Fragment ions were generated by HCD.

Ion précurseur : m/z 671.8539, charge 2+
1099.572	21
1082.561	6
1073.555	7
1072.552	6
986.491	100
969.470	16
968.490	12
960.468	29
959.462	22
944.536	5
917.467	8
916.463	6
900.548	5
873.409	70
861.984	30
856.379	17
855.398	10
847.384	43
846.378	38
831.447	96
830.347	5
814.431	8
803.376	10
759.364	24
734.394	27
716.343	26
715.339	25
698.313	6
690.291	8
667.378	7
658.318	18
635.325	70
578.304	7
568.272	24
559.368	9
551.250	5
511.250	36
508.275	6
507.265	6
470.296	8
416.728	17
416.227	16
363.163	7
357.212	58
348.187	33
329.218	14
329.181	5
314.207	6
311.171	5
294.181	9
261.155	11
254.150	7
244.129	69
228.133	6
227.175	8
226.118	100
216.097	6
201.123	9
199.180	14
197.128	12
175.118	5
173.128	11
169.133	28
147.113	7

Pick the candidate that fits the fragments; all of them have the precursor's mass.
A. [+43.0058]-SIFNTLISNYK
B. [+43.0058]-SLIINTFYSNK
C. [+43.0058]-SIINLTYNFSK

Candidate B. The b and y ions that match come to 4 for A, 12 for B and 7 for C.

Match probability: 0.99
Ion assignments: 147.113 is y1; 199.180 is int(LI-CO); 216.097 is int(NT); 226.118 is b2-H2O; 227.175 is int(LI); 228.133 is int(IN); 244.129 is b2; 261.155 is y2; 311.171 is int(INT-H2O); 329.181 is int(INT); 329.218 is a3; 348.187 is y3; 357.212 is b3; 363.163 is int(NTF); 470.296 is b4; 511.250 is y4; 658.318 is y5; 667.378 is b6-H2O; 759.364 is y6; 855.398 is y7-H2O; 856.379 is y7-NH3; 873.409 is y7; 968.490 is y8-H2O; 969.470 is y8-NH3; 986.491 is y8; 1099.572 is y9